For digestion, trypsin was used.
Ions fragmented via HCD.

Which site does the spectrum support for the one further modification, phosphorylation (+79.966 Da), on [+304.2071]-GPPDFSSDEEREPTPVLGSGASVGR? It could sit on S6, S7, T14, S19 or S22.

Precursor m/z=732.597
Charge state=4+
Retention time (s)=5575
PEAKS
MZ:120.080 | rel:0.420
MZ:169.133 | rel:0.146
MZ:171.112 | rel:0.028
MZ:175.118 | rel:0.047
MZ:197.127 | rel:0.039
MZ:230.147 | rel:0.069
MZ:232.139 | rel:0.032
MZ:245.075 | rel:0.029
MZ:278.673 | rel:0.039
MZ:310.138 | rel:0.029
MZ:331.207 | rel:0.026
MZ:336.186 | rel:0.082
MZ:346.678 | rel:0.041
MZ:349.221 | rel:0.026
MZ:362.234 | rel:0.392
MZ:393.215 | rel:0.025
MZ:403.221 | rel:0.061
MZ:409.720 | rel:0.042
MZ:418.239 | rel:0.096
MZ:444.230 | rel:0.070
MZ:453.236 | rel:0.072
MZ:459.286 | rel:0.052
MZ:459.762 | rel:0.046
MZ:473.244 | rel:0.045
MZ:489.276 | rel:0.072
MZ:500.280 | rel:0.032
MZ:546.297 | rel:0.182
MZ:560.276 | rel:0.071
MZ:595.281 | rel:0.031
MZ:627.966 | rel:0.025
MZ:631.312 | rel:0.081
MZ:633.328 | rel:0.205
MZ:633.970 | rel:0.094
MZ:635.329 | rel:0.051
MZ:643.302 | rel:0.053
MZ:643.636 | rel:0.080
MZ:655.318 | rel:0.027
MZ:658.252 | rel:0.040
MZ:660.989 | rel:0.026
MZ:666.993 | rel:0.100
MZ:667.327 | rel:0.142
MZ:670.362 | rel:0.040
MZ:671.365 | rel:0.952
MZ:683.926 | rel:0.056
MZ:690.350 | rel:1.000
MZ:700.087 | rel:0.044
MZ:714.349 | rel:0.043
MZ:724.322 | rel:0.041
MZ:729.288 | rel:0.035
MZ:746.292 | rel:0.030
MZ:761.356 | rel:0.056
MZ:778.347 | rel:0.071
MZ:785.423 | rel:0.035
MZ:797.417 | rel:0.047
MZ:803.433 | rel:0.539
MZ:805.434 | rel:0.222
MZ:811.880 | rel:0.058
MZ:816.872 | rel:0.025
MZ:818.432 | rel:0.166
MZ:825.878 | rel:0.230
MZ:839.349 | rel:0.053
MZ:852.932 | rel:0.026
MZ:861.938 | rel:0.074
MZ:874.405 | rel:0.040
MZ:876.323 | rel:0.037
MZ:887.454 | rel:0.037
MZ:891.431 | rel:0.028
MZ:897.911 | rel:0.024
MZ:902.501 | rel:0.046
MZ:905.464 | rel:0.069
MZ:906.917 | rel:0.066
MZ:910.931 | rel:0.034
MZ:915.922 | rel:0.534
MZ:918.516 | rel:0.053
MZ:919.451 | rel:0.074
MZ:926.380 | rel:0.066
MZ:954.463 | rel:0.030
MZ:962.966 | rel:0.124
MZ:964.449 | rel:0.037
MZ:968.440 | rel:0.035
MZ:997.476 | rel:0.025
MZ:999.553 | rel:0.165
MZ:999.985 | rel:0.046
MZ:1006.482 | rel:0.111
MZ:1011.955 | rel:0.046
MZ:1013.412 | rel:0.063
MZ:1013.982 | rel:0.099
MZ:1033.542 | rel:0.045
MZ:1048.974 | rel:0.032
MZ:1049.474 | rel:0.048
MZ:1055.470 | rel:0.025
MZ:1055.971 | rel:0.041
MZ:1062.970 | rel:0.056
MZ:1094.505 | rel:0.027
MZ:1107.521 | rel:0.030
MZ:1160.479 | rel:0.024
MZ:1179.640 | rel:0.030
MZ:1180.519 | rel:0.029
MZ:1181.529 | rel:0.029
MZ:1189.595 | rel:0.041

Looking at y7 at 633.328, y8 at 690.350 and y9 at 803.433, the match is with T14, not with S19. A modification at T14 accounts for b11(2+) at 761.356, b12(2+) at 825.878 and b13(2+) at 874.405, whereas one at S7 does not. It is T14, and not S6, that fits b11(2+) at 761.356, b12(2+) at 825.878 and b6 at 905.464. Position of the modification: T14. Written out: [+304.2071]-GPPDFSSDEEREPT[+79.9663]PVLGSGASVGR.

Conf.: very strong, 98%
Peak annotations: 175.118 is y1 | 232.139 is y2 | 331.207 is y3 | 418.239 is y4 | 489.276 is y5 | 546.297 is y6 | 633.328 is y7 | 690.350 is y8 | 803.433 is y9 | 902.501 is y10 | 999.553 is y11 | 500.280 is y11(2+) | 910.931 is y17(2+) | 968.440 is y18(2+) | 1011.955 is y19(2+) | 1055.470 is y20(2+) | 362.234 is b1 | 459.286 is b2 | 671.365 is b4 | 818.432 is b5 | 905.464 is b6 | 1107.521 is b8 | 761.356 is b11(2+) | 825.878 is b12(2+) | 874.405 is b13(2+) | 1062.970 is b16(2+) | 785.423 is y9-18 | 393.215 is y9-18(2+) | 1179.640 is y13-98 | 797.417 is y16-98(2+) | 861.938 is y17-98(2+) | 919.451 is y18-98(2+) | 962.966 is y19-98(2+) | 1006.482 is y20-98(2+) | 887.454 is b6-18 | 816.872 is b12-18(2+) | 915.922 is b14-98(2+) | 964.449 is b15-98(2+) | 1013.982 is b16-98(2+) | 169.133 is internal-PV-28 | 171.112 is internal-LG | 197.127 is internal-PV | 245.075 is internal-DE | 310.138 is internal-PPD | 120.080 is immonium F | 1055.971 is y20(2+)+i